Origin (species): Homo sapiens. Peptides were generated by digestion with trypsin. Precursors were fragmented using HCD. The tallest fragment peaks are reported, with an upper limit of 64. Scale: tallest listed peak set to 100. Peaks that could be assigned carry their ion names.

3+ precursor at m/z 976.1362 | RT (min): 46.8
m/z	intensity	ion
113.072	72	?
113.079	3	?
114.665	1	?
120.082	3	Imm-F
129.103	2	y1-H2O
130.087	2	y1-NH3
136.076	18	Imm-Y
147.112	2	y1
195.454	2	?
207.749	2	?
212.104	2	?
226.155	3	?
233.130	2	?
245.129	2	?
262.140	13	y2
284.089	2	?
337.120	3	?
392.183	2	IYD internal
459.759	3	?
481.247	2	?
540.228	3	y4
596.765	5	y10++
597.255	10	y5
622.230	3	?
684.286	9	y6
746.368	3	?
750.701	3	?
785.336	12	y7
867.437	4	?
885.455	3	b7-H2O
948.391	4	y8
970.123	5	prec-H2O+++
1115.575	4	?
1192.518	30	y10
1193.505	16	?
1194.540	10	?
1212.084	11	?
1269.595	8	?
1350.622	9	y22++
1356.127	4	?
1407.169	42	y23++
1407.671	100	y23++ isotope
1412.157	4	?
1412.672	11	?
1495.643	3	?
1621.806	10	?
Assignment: (ac)-AIYDIERPDLITYEPFYTSGYDDK [probable]
Modifications: acetylation on the N-terminus; Formula: C135H192N28O45; Error: +9.3 ppm; Share of listed intensity explained: 59%; Backbone bonds with an ion: 10 of 23; Source protein: Actin-binding LIM protein 1 (ABLIM1, O14639); Protein positions: 394-417; Protein's organism: Homo sapiens; Order not fixed by the main ion series: Y3-E14, P15-F16, Y21-D22